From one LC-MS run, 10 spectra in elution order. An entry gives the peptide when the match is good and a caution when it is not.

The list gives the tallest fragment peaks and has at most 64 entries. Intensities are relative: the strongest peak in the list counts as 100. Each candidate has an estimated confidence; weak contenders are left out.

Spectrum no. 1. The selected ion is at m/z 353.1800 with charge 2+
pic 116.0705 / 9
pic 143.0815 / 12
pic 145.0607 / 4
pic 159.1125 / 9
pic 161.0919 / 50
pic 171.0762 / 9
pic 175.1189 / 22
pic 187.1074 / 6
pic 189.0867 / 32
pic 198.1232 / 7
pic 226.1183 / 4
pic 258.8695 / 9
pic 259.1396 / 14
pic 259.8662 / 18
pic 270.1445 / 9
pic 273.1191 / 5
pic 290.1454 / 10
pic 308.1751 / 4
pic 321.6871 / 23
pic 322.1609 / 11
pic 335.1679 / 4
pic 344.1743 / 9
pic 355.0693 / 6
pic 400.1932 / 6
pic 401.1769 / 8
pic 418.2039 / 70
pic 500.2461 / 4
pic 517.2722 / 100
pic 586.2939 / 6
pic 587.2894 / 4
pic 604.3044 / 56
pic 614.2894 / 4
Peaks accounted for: 517.2722 y5; 418.2039 y4; 604.3044 y6; 161.0919 a2; 189.0867 b2; 175.1189 y1; 259.1396 y5(2+); 290.1454 y2; 159.1125 internal SV-28; 171.0762 b2-18; 270.1445 b3-18; 344.1743 prec-18(2+); 401.1769 y4-17; 586.2939 y6-18; 400.1932 y4-18; 187.1074 internal SV; 273.1191 y2-17; 500.2461 y5-17
Best match: TSVAGDR (80%) / anything else (20%)
Measured neutral mass: 704.345 Da

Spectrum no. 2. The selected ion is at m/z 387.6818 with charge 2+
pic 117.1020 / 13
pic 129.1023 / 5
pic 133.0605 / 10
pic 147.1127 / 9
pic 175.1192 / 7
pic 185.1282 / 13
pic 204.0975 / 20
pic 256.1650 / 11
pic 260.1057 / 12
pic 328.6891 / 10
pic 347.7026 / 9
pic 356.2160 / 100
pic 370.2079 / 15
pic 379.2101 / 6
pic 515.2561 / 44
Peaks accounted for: no ion series assigned
Best match: no peptide assigned
Measured neutral mass: 773.349 Da

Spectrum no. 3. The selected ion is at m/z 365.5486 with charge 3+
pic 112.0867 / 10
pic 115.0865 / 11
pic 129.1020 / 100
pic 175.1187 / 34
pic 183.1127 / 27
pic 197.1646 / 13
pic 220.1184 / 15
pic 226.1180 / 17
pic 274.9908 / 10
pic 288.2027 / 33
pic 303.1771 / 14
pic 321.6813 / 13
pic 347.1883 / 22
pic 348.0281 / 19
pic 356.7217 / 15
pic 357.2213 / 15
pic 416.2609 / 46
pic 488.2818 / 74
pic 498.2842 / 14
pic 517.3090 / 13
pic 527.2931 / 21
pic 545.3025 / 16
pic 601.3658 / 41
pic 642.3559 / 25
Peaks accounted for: 416.2609 y3; 175.1187 y1; 642.3559 y5; 527.2931 y4-18; 545.3025 y4; 303.1771 y2; 498.2842 y8(2+); 321.6813 y5(2+); 112.0867 Imm-R-17
Best match: VKPQPELQR (98%)
Mass error: -0.4 ppm | Measured neutral mass: 1093.624 Da

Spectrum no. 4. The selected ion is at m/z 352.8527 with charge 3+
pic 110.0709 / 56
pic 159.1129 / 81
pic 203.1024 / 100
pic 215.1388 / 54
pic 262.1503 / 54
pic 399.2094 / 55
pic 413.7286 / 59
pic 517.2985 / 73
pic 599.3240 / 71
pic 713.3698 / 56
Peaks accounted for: 203.1024 a2; 599.3240 y5; 413.7286 y7(2+); 713.3698 y6; 110.0709 Imm-H; 399.2094 y3; 262.1503 y2
Best match: TELNSLHSR (95%)
Mass error: +0.3 ppm | Measured neutral mass: 1055.536 Da

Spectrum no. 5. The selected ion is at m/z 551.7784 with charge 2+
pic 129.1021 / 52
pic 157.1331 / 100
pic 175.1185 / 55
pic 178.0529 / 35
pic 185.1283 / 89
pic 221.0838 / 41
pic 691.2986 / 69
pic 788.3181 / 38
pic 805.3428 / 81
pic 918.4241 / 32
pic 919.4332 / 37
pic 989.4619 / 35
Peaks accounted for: 157.1331 a2; 185.1283 b2; 805.3428 y7; 691.2986 y6; 175.1185 y1; 788.3181 y7-17; 919.4332 y8 M+1; 989.4619 y9; 918.4241 y8
Best match: IAINGSQEDR (95%)
Mass error: +0.7 ppm | Measured neutral mass: 1101.542 Da

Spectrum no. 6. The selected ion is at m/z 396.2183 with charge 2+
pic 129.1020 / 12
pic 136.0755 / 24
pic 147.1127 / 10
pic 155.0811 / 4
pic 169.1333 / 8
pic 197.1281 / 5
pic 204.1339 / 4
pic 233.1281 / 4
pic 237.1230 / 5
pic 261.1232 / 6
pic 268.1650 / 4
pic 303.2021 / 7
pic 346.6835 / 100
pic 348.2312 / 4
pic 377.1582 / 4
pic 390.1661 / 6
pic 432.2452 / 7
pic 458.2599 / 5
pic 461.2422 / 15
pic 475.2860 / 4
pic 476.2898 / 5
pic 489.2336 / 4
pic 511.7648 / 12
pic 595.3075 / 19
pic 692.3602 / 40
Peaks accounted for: 346.6835 y6(2+); 692.3602 y6; 136.0755 Imm-Y; 595.3075 y5; 461.2422 a4; 129.1020 y1-18; 147.1127 y1; 169.1333 a2; 303.2021 y3; 432.2452 y4; 390.1661 internal PYE; 261.1232 internal PY; 197.1281 b2; 204.1339 y2; 489.2336 b4; 233.1281 internal PY-28
Best match: VPYEVGK (95%)
Mass error: -0.6 ppm | Measured neutral mass: 790.422 Da

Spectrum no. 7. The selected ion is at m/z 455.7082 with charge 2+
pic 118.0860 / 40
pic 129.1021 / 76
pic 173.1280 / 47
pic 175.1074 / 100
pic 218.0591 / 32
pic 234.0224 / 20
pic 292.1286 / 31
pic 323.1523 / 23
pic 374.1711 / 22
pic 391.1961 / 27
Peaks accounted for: 175.1074 y2; 118.0860 y1; 218.0591 internal GC[Carbamidomethyl]; 292.1286 b2; 391.1961 b3; 374.1711 b3-17
Best match: QYVQGC[Carbamidomethyl]GV (75%) / anything else (25%)
Measured neutral mass: 909.402 Da

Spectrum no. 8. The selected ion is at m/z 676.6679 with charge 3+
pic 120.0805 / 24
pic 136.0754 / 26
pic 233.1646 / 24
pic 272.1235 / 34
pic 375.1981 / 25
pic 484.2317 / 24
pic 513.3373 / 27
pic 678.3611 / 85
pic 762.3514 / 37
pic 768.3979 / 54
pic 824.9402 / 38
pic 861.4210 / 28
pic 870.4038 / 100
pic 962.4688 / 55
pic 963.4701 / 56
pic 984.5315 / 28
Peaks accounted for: 870.4038 b8; 963.4701 y8 M+1; 962.4688 y8; 762.3514 y6; 861.4210 y7; 484.2317 b9(2+)
Best match: RGQIGENDPVTVSENAWR (90%)
Mass error: -0.1 ppm | Measured neutral mass: 2026.982 Da

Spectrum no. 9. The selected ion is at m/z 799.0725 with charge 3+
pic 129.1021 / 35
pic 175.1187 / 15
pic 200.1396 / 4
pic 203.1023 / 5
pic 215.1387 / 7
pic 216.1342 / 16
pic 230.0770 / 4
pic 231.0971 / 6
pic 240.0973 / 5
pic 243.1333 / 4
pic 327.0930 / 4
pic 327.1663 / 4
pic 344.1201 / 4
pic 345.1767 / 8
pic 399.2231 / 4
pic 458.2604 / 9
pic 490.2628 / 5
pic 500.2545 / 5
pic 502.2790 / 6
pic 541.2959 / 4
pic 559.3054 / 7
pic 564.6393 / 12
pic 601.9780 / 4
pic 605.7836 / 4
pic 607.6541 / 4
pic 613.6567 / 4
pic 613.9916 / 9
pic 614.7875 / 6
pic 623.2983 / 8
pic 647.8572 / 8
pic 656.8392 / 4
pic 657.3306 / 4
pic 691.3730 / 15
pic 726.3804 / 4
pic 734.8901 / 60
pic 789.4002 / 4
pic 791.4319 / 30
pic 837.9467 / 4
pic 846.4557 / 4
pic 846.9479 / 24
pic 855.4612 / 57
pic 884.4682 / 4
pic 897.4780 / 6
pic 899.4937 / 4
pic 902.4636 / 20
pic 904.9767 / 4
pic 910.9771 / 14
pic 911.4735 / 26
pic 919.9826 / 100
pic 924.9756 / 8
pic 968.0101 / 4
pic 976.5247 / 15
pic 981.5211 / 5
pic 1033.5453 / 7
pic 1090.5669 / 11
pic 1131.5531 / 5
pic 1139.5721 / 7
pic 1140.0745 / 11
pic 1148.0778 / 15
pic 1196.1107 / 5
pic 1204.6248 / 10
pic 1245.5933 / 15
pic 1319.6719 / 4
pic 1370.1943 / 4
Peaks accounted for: 911.4735 y15(2+); 902.4636 y15-18(2+); 1245.5933 b11; 175.1187 y1; 623.2983 b11(2+); 614.7875 b11-17(2+); 968.0101 y16(2+)
Best match: QM[Oxidation]NALVPRFDGIFERMIGER (45%) / anything else (55%)
Measured neutral mass: 2394.196 Da

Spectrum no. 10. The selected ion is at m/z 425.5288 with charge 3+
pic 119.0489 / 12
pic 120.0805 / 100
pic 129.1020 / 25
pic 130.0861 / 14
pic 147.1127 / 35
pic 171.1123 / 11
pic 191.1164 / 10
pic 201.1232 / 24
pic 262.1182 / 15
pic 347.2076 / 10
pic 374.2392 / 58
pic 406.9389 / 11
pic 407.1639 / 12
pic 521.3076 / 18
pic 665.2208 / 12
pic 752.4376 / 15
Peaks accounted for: 120.0805 Imm-F; 374.2392 y3; 147.1127 y1; 129.1020 y1-18; 521.3076 y4; 130.0861 y1-17; 407.1639 b3
Best match: YNESMEFINK (80%) / anything else (20%)
Measured neutral mass: 1273.565 Da

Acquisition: Metaproteomic analysis of biological traces recovered from historical garments to identify proteins from humans, microbes and other organisms. Thirteen textile samples were analysed. Sample details: material: biological traces on historical clothing; extract: SDS-PAGE single band, trypsin digest. For digestion, trypsin was used. Run on Orbitrap Astral.